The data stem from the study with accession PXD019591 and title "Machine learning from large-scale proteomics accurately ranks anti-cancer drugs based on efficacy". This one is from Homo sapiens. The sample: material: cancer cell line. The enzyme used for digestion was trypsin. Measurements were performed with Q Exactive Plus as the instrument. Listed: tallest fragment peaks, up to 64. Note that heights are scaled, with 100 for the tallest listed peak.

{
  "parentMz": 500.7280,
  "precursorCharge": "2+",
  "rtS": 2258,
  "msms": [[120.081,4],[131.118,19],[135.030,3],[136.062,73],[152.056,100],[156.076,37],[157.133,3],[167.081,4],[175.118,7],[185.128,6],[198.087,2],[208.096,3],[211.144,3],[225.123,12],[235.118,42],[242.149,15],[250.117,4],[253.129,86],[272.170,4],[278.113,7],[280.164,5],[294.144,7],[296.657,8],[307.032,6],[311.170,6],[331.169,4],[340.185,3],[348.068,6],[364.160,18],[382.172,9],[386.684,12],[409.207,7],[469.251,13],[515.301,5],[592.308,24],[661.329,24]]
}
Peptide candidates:
1) LQS(+79.97)PLEPH - 99%
Modified residues: phosphorylation on S3; Theoretical neutral mass: 999.4427 Da; Precursor mass error: -1.2 ppm; Matched intensity: 49%; Bond coverage: 5 of 7; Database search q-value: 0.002; Protein: Ral guanine nucleotide dissociation stimulator-like 2 (RGL2, O15211); Location: 407-414; Protein's organism: Homo sapiens
Fragment assignments: y1 = 156.08; internal PL = 211.14; b2-NH3 = 225.12; y2-H2O = 235.12; b2 = 242.15; y2 = 253.13; y5^2 = 296.66; b3-H3PO4 = 311.17; y6-H3PO4^2 = 331.17; internal PLE = 340.19; y3-H2O = 364.16; y3 = 382.17; y5 = 592.31; y6-H3PO4 = 661.33